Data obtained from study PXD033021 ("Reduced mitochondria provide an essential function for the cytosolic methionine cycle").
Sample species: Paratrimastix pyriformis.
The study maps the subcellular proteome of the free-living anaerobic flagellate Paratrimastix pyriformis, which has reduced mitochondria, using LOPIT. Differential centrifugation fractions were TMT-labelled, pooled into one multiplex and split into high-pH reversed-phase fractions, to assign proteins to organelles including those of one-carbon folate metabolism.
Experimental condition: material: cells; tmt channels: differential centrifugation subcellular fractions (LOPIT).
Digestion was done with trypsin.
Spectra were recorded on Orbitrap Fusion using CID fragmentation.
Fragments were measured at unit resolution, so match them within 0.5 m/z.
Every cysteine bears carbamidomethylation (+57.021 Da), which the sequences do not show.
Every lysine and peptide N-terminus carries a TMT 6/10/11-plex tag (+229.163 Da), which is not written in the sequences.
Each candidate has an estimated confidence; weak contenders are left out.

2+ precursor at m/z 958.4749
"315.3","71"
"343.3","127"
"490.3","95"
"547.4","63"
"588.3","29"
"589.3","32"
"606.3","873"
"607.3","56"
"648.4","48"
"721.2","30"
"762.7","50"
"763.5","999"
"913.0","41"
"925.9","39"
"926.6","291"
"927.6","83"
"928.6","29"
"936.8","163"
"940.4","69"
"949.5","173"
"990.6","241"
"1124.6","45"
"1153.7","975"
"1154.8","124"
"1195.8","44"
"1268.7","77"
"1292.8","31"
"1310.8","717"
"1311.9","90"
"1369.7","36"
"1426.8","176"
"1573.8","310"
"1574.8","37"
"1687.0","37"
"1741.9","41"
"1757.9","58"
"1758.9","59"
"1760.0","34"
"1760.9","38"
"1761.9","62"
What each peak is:
606.3 → y5
990.6 → y9
1153.7 → y10
1268.7 → y11
1369.7 → y12
1426.8 → y13
1573.8 → y14
343.3 → b1
490.3 → b2
547.4 → b3
648.4 → b4
763.5 → b5
926.6 → b6
1124.6 → b8
1195.8 → b9
1310.8 → b10
1741.9 → b14
588.3 → y5-H2O
1292.8 → b10-H2O
315.3 → a1
949.5 → precursor-H2O++
607.3 → y5 isotope
927.6 → b6 isotope
1154.8 → y10 isotope
1311.9 → b10 isotope
1574.8 → y14 isotope
Possible peptides:
- IFGTDYPTADGTCIR, probability 0.99
Error: +0.2 ppm
Explained intensity: 89%
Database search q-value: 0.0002
Protein: UDP-glucose 4-epimerase (PAPYR_701, A0ABQ8UY48)
Protein positions: 782-796
Order taken from the database: P7-T8, G11-I14